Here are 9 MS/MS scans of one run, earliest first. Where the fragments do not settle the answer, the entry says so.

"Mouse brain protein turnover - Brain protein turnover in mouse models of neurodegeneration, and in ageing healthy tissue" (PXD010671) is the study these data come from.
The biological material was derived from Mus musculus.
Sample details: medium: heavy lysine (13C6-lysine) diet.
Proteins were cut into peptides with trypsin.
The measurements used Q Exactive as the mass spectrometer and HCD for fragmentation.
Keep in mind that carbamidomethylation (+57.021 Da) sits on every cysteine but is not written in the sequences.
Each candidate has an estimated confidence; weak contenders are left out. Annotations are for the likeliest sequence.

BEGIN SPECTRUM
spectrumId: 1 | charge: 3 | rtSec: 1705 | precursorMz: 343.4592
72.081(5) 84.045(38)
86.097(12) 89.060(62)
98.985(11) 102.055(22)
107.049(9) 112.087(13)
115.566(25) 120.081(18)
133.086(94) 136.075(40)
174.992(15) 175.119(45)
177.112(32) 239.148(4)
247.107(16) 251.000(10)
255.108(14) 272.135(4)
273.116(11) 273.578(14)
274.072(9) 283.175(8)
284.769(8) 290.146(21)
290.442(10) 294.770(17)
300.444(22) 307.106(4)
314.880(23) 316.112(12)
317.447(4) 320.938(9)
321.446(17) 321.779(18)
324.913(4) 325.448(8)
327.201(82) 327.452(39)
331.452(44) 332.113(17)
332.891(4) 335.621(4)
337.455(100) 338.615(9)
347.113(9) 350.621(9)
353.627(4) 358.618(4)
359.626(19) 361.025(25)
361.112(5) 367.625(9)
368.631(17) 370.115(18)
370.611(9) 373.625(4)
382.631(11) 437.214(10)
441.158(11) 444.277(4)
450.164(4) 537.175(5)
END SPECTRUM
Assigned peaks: no assignments
Likeliest peptide: not identified

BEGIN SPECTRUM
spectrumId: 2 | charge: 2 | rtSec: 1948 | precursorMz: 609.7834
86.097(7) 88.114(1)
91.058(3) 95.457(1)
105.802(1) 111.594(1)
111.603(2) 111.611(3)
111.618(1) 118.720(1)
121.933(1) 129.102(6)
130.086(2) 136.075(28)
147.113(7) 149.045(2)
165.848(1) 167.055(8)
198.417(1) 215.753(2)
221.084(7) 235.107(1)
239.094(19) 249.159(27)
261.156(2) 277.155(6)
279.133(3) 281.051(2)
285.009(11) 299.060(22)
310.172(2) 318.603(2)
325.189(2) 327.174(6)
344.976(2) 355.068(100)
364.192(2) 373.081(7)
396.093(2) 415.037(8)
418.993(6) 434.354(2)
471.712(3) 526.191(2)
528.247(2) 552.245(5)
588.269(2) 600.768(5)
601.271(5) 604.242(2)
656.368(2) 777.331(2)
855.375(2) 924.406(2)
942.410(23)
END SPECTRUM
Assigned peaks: 147.113 y1; 261.156 y2; 855.375 y8; 942.410 y9; 471.712 y9++; 528.247 y10++; 277.155 b2; 364.192 b3; 129.102 y1-H2O; 130.086 y1-NH3; 588.269 y6-NH3; 924.406 y9-H2O; 249.159 a2; 600.768 prec-H2O++; 601.271 prec-NH3++; 86.097 imm. L/I; 136.075 imm. Y
Likeliest peptide: YLSEVASGENK plus a sodium ion in place of a proton (+21.982 Da), site not determined
Confidence: 90%
Other possibilities: nothing close

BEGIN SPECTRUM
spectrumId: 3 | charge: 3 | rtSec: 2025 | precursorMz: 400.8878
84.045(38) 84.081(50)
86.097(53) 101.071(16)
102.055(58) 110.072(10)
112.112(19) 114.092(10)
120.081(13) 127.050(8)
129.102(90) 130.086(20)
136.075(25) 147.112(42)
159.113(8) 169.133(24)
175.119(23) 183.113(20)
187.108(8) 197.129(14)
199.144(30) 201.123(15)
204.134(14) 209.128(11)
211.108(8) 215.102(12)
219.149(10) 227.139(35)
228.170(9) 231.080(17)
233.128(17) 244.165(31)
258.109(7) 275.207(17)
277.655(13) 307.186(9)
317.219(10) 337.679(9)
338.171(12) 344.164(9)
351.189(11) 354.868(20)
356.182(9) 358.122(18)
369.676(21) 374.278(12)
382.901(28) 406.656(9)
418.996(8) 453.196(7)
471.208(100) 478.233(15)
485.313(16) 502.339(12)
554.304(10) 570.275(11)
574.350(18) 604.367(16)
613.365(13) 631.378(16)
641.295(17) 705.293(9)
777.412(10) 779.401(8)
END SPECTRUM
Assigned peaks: 147.112 y1; 275.207 y2; 374.278 y3; 502.339 y4; 631.378 y5; 227.139 b2; 356.182 b3; 471.208 b4; 570.275 b5; 129.102 y1-H2O; 130.086 y1-NH3; 485.313 y4-NH3; 613.365 y5-H2O; 307.186 y5-H2O++; 209.128 b2-H2O; 338.171 b3-H2O; 453.196 b4-H2O; 112.112 a1; 199.144 a2; 84.045 imm. E-H2O; 84.081 imm. K-NH3; 86.097 imm. L/I; 101.071 imm. Q; 102.055 imm. E
Likeliest peptide: [+26.0157]-LSEDVEQVKK
Confidence: 90%
Other possibilities: nothing close
Theoretical neutral mass: 1199.6398 Da
Precursor error: +1.5 ppm
Order not fixed by the main ion series: L1-S2

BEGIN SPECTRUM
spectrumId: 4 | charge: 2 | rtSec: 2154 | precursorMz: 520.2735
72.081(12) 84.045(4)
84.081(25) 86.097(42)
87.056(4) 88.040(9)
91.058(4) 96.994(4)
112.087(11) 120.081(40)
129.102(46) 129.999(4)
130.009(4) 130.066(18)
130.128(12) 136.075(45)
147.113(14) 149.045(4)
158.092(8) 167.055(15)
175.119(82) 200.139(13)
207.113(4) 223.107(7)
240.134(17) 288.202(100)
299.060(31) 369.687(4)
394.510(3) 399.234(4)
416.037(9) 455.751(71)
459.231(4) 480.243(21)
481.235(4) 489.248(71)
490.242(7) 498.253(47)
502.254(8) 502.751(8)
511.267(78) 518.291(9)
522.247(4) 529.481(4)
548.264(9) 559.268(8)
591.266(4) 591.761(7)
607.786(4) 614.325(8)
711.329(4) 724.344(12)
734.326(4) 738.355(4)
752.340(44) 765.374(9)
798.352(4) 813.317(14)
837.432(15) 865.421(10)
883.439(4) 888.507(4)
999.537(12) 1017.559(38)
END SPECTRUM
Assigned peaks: 175.119 y1; 288.202 y2; 518.291 y4; 455.751 y7++; 522.247 b4; 752.340 b6; 865.421 b7; 158.092 y1-NH3; 399.234 y3-H2O; 765.374 y6-NH3; 240.134 b2-H2O; 734.326 b6-H2O; 724.344 a6; 837.432 a7; 511.267 prec-H2O++; 84.045 imm. E-H2O; 84.081 imm. K-NH3; 86.097 imm. L/I; 112.087 imm. R-NH3
Likeliest peptide: EKIETELR with a sodium ion in place of a proton (+21.982 Da); the site is not settled
Confidence: 90%
Other possibilities: nothing close

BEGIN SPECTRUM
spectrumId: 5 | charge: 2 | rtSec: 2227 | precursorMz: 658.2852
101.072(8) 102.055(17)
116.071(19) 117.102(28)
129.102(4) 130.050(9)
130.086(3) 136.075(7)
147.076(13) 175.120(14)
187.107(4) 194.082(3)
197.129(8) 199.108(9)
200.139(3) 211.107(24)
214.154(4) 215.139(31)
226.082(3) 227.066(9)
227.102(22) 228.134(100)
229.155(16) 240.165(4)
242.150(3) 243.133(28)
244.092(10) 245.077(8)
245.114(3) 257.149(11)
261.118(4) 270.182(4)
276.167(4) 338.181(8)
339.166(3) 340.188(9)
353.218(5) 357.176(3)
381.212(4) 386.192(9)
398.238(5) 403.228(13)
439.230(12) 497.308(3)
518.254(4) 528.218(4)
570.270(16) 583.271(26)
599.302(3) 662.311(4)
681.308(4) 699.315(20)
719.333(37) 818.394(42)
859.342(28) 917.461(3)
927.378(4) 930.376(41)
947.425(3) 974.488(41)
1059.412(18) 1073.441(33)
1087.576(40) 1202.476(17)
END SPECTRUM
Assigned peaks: 175.120 y1; 276.167 y2; 439.230 y3; 570.270 y4; 699.315 y5; 859.342 y6; 930.376 y7; 1073.441 y8; 1202.476 y9; 243.133 b2; 386.192 b3; 681.308 y5-H2O; 528.218 y8-H2O++; 215.139 a2; 102.055 imm. E; 136.075 imm. Y
Likeliest peptide: IEE[+14.0157]ACEMYTR
Confidence: 80%
Other possibilities: IE[+14.0157]EACEMYTR 10%
These differ only in where the modification sits.

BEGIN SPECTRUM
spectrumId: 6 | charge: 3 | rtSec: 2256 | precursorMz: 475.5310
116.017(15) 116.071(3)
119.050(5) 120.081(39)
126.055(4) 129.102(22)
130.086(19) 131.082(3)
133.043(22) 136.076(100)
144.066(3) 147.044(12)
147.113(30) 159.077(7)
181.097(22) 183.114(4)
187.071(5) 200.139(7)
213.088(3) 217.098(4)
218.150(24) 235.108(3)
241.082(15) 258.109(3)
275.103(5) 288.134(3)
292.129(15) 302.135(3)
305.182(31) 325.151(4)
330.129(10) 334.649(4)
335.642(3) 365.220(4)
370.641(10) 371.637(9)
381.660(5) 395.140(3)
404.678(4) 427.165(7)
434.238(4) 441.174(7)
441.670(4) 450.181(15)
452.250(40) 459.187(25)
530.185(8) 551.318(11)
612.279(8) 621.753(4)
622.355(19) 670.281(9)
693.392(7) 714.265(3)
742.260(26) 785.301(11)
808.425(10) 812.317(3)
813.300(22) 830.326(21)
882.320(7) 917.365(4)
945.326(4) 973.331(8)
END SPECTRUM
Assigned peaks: 147.113 y1; 218.150 y2; 305.182 y3; 452.250 y4; 612.279 y5; 292.129 b2; 530.185 b4; 742.260 b6; 813.300 b7; 973.331 b8; 129.102 y1-H2O; 130.086 y1-NH3; 200.139 y2-H2O; 434.238 y4-H2O; 275.103 b2-NH3; 714.265 a6; 785.301 a7; 131.082 internal-SA-CO; 159.077 internal-SA; 187.071 internal-DA; 213.088 internal-PD; 217.098 internal-FS-H2O; 235.108 internal-FS; 395.140 internal-CFS; 120.081 imm. F; 133.043 imm. C(cam); 136.076 imm. Y
Likeliest peptide: YQVDPDACFSAK, carrying an aluminium ion in place of three protons (+23.958 Da) at an undetermined site
Confidence: 90%
Other possibilities: nothing close

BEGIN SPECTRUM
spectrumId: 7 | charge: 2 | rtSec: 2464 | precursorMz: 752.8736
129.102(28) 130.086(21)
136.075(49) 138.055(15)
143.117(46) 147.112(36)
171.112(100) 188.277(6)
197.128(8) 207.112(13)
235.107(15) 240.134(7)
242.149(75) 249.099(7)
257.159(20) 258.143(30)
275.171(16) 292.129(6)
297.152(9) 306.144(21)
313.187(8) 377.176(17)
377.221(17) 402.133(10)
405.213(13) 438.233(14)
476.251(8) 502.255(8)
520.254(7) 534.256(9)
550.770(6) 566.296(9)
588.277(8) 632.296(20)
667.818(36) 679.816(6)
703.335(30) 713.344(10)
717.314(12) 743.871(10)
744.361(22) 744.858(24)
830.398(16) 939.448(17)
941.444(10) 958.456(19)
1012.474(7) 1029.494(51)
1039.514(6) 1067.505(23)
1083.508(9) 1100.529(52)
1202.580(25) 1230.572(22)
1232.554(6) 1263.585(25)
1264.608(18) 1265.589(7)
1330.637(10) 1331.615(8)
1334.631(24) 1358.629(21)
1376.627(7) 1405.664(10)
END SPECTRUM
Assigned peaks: 147.112 y1; 275.171 y2; 438.233 y3; 566.296 y4; 717.314 y5; 830.398 y6; 958.456 y7; 1029.494 y8; 1100.529 y9; 550.770 y9++; 1263.585 y10; 632.296 y10++; 1334.631 y11; 667.818 y11++; 1405.664 y12; 703.335 y12++; 171.112 b2; 242.149 b3; 405.213 b4; 476.251 b5; 939.448 b9; 1067.505 b10; 1230.572 b11; 1358.629 b12; 129.102 y1-H2O; 130.086 y1-NH3; 257.159 y2-H2O; 258.143 y2-NH3; 1012.474 y8-NH3; 1083.508 y9-NH3; 143.117 a2; 1039.514 a10; 1202.580 a11; 1330.637 a12; 743.871 prec-H2O++; 744.361 prec-NH3++; 207.112 internal-AY-CO; 235.107 internal-AY; 292.129 internal-QY; 306.144 internal-AAY; 313.187 internal-AQL; 136.075 imm. Y; 744.858 prec-NH3++ isotope
Likeliest peptide: VAAYAAQLEQYQK + a sodium ion in place of a proton (+21.982 Da) (site open)
Confidence: 90%
Other possibilities: nothing close

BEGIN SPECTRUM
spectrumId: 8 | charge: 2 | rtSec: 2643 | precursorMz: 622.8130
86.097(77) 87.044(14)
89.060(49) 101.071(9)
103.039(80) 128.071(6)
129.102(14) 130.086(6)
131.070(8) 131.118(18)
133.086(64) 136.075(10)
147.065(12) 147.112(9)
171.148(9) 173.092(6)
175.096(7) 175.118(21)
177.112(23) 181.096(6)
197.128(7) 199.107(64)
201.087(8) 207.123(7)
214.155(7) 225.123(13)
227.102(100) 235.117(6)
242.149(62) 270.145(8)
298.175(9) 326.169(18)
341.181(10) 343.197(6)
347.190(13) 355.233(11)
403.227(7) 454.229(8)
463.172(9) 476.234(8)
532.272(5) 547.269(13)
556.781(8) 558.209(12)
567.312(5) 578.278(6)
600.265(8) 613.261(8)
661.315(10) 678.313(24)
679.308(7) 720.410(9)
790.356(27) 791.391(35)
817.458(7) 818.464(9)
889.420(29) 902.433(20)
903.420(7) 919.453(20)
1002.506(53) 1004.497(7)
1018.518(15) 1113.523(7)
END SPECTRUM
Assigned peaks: 147.112 y1; 347.190 y3; 476.234 y4; 547.269 y5; 678.313 y6; 791.391 y7; 919.453 y8; 1018.518 y9; 227.102 b2; 326.169 b3; 454.229 b4; 567.312 b5; 129.102 y1-H2O; 130.086 y1-NH3; 902.433 y8-NH3; 128.071 a1; 199.107 a2; 298.175 a3; 86.097 imm. L/I; 101.071 imm. Q
Likeliest peptide: [+26.0157]-EAVQLMAEAEK
Confidence: 90%
Other possibilities: nothing close
Theoretical neutral mass: 1243.6118 Da
Precursor error: -0.3 ppm
Order not fixed by the main ion series: E1-A2, A9-E10

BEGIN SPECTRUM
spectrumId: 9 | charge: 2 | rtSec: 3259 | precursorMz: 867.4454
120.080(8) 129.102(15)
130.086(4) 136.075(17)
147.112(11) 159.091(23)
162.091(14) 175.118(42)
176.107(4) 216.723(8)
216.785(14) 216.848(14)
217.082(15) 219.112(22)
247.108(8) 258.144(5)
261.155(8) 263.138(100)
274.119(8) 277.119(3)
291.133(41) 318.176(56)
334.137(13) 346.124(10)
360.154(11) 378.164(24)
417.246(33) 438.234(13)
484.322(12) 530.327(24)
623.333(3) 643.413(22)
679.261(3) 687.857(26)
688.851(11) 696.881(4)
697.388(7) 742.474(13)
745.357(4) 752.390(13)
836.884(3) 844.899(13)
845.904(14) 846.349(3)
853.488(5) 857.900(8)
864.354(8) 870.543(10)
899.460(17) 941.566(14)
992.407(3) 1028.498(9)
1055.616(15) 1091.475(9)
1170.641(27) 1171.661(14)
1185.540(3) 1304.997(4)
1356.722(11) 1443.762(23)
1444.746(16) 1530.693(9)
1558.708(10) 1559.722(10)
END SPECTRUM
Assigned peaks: 147.112 y1; 261.155 y2; 318.176 y3; 417.246 y4; 530.327 y5; 643.413 y6; 742.474 y7; 870.543 y8; 941.566 y9; 1055.616 y10; 1170.641 y11; 1356.722 y12; 1443.762 y13; 291.133 b2; 378.164 b3; 679.261 b5; 864.354 b7; 992.407 b8; 1091.475 b9; 129.102 y1-H2O; 130.086 y1-NH3; 360.154 b3-H2O; 263.138 a2; 274.119 internal-SW; 136.075 imm. Y; 159.091 imm. W
Likeliest peptide: [+26.0157]-TYSWDNAQVLLVGNK
Confidence: 55%
Other possibilities: [+26.0157]-TYSWDNAQVILVGNK 25%
Mass alone cannot separate the I and L versions.